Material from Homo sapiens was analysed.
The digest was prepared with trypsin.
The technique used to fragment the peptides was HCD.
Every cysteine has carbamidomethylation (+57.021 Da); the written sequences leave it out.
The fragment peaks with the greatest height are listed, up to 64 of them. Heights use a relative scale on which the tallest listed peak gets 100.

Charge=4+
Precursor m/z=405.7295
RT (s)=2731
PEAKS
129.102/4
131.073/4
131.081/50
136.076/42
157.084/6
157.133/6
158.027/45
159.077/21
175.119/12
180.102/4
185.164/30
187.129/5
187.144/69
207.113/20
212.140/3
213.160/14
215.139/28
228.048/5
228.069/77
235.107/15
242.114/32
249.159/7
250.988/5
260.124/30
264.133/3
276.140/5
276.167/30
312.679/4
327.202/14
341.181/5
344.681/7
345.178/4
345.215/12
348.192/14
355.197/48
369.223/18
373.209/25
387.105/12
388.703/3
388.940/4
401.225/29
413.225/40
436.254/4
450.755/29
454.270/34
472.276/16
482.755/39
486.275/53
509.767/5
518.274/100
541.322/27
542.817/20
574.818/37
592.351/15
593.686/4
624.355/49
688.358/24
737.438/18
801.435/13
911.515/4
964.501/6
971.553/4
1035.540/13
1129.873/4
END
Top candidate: SATIVIAYLM[Oxidation]KHTR, 0.99
Monoisotopic mass: 1618.8865 Da | Share of listed intensity explained: 82% | Backbone bonds with an ion: 12 of 13 | Species: Homo sapiens | Neutral mass: 1618.889 Da | Residues whose order the peaks leave open: S1-A2
What each peak is: {"518.274": "y8^2", "187.144": "int(TI-CO)", "486.275": "y8-CH4SO^2", "131.081": "a2", "624.355": "y10^2", "355.197": "b4-H2O", "136.076": "imm Y", "413.225": "y3", "482.755": "y7^2", "574.818": "y9^2", "454.270": "y11^3", "242.114": "b3-H2O", "185.164": "int(IV-CO)", "276.167": "y2", "260.124": "b3", "401.225": "y6^2", "450.755": "y7-CH4SO^2", "215.139": "int(TI)", "541.322": "y4", "373.209": "b4", "688.358": "y5", "159.077": "b2", "542.817": "y9-CH4SO^2", "207.113": "y3^2", "737.438": "y6-CH4SO", "369.223": "y6-CH4SO^2", "472.276": "b5", "592.351": "y10-CH4SO^2", "235.107": "int(AY)", "213.160": "int(IV)", "348.192": "int(IAY)", "1035.540": "y8", "801.435": "y6", "175.119": "y1", "345.215": "a4", "344.681": "y5^2", "964.501": "y7", "509.767": "y8-NH3^2", "276.140": "int(M[Oxidation]K)"}